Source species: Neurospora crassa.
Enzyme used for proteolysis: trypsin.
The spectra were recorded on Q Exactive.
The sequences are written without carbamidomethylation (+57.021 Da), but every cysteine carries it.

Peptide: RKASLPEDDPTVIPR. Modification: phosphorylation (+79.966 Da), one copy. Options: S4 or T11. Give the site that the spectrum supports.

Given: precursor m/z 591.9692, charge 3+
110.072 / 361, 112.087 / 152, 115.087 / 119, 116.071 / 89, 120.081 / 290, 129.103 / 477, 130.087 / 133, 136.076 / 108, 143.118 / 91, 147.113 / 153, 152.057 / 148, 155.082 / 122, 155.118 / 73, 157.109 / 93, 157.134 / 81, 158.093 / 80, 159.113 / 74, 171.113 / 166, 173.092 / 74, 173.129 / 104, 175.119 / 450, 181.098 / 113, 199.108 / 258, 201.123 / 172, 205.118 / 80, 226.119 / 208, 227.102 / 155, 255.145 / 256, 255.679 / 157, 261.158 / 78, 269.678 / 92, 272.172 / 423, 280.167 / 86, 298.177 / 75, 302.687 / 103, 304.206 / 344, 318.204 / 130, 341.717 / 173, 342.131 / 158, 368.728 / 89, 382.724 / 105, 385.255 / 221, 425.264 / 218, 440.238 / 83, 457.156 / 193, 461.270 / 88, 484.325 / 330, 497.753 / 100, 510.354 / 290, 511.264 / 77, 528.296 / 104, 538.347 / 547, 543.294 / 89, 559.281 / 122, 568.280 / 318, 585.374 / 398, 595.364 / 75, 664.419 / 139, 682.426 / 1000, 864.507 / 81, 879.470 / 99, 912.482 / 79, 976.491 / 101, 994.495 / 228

Assigned site S4: RKAS[Phospho]LPEDDPTVIPR. Judged by y6(2+) at 341.717, y5 at 585.374 and y6 at 682.426, the fit is to S4 and not to T11.

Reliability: 0.99
Annotation: 682.426 is y6, 538.347 is b5-H3PO4, 175.119 is y1, 272.172 is y2, 585.374 is y5, 484.325 is y4, 199.108 is internal PT, 255.145 is y2-NH3, 994.495 is b9-H3PO4, 385.255 is y3, 425.264 is b4-H3PO4, 457.156 is internal PEDD, 341.717 is y6(2+), 201.123 is internal TV, 171.113 is internal PT-CO, 342.131 is internal PED, 227.102 is internal PE, 112.087 is imm R-NH3, 664.419 is y6-H2O, 318.204 is b6-H3PO4(2+), 181.098 is internal PT-H2O, 382.724 is b7-H3PO4(2+), 173.129 is internal TV-CO, 497.753 is b9-H3PO4(2+), 879.470 is b8-H3PO4, 157.109 is y1-H2O, 269.678 is b5-H3PO4(2+), 280.167 is internal PTV-H2O, 440.238 is b8-H3PO4(2+), 158.093 is y1-NH3, 912.482 is y8, 298.177 is internal PTV